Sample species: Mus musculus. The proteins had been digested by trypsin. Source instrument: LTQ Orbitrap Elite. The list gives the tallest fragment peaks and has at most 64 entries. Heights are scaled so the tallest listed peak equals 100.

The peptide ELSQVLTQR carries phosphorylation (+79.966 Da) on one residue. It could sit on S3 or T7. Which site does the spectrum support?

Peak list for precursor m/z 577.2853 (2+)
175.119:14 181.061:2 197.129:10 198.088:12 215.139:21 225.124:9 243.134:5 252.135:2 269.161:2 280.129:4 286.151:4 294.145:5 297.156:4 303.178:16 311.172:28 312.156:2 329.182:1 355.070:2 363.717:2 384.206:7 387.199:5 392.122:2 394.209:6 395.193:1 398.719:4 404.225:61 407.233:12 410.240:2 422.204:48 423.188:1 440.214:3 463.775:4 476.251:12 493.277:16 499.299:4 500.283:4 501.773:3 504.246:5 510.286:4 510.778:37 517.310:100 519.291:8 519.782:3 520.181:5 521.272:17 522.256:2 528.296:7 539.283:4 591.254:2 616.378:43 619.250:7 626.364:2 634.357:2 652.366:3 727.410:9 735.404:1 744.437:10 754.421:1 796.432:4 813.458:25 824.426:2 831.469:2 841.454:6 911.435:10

y3+ at 404.225, y4+ at 517.310 and y5+ at 616.378 will fit S3 but will not fit T7. With the modification at S3, the peptide reads ELS(+79.97)QVLTQR.

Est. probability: 99%
Peak labels: y1+ (175.119); a2+ (215.139); b2-H2O+ (225.124); b2+ (243.134); y2-NH3+ (286.151); y2+ (303.178); b3-H3PO4+ (312.156); y6-H2O++ (363.717); y3-NH3+ (387.199); b3-H2O+ (392.122); y3+ (404.225); y7-H3PO4++ (407.233); b4-H3PO4+ (440.214); y8-H3PO4++ (463.775); y4-H2O+ (499.299); y4-NH3+ (500.283); y8-NH3++ (504.246); y4+ (517.310); b4-H2O+ (520.181); prec-H3PO4++ (528.296); b5-H3PO4+ (539.283); y5+ (616.378); b5-H2O+ (619.250); b6-H3PO4+ (652.366); y6-NH3+ (727.410); y6+ (744.437); y7-H3PO4+ (813.458); y7+ (911.435)